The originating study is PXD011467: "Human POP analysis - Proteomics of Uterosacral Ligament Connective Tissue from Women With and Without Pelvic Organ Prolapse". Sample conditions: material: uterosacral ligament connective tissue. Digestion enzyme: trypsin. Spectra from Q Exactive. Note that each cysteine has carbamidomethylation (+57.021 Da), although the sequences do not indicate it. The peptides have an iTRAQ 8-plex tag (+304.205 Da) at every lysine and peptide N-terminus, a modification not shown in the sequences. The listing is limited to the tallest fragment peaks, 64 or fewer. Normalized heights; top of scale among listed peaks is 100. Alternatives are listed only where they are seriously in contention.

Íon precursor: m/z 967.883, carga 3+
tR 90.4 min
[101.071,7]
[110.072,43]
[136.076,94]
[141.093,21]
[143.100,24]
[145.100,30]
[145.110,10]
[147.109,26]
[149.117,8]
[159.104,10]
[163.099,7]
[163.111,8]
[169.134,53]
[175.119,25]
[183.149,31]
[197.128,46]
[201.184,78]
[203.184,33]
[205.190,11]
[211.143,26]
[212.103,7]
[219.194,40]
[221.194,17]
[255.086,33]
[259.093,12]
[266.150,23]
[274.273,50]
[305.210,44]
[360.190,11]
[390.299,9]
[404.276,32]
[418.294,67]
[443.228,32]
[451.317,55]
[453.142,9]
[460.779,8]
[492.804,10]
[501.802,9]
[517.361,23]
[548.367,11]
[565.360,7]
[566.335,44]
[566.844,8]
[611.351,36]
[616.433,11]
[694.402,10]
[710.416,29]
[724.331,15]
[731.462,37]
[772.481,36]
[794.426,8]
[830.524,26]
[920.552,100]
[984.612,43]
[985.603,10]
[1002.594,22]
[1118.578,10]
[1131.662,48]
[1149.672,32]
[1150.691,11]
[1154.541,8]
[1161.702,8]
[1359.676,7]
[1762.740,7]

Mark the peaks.
451.317 is y1 +K; 611.351 is y2 +C; 710.416 is y3 +V; 920.552 is y5 +PI; 460.779 is y5++; 1161.702 is y8 +GAI; 404.276 is b1 +V; 517.361 is b2 +L; 616.433 is b3 +V; 731.462 is b4 +D; 830.524 is b5 +V; 1002.594 is b7 +AT; 1149.672 is b8 +F; 984.612 is b7-H2O; 1131.662 is b8-H2O; 360.190 is int. PVY; 136.076 is imm Y; 305.210 is intact tag

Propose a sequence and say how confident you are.
VLVDVATFPVYTMGAIPIVCK
Est. probability: 99%

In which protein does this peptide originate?
Endonuclease domain-containing 1 protein (ENDOD1, O94919), residues 433 to 453.